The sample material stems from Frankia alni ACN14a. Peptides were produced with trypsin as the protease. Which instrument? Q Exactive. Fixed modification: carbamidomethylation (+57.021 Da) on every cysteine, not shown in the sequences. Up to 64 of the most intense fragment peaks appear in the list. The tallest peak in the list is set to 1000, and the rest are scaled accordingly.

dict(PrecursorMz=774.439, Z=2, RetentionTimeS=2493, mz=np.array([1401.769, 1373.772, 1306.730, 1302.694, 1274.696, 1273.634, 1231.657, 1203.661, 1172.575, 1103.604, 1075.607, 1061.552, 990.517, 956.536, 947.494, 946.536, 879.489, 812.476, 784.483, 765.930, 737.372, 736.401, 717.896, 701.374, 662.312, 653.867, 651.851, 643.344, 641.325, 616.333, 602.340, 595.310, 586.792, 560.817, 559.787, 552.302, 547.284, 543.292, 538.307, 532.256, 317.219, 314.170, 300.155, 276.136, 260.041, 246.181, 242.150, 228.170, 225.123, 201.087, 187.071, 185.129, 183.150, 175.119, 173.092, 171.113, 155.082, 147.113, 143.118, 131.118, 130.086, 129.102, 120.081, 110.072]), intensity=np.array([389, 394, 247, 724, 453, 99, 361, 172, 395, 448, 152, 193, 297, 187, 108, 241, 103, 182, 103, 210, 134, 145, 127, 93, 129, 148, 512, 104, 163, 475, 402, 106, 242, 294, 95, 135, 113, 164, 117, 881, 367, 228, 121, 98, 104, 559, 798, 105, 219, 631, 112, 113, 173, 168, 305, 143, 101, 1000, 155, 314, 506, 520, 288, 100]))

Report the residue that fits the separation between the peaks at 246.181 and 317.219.
Measured gap 71.038 versus residue mass 71.037: a match to alanine (A).

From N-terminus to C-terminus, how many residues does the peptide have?
It contains 14 residues.

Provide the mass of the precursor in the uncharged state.
Applying (m/z − 1.00728) × 2 yields 1546.863 Da.

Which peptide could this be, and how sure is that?
LQFGRPIGSFQAVK
Probability: 99%

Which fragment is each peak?
120.081 [Imm-F], 129.102 [y(1)-H2O], 130.086 [y(1)-NH3], 143.118 [int IG-CO], 147.113 [y(1)], 171.113 [int IG], 225.123 [b(2)-NH3], 228.170 [y(2)-H2O], 242.150 [b(2)], 246.181 [y(2)], 276.136 [int QF], 317.219 [y(3)], 543.292 [b(10)-H2O++], 552.302 [b(10)++], 602.340 [b(5)], 616.333 [b(11)++], 643.344 [b(12)-NH3++], 651.851 [b(12)++], 653.867 [y(12)++], 717.896 [y(13)++], 736.401 [y(7)], 765.930 [precursor-NH3++], 784.483 [a(7)], 812.476 [b(7)], 946.536 [y(9)], 956.536 [b(9)], 1075.607 [a(10)], 1103.604 [b(10)], 1203.661 [a(11)], 1231.657 [b(11)], 1274.696 [a(12)], 1302.694 [b(12)], 1306.730 [y(12)], 1373.772 [a(13)], 1401.769 [b(13)]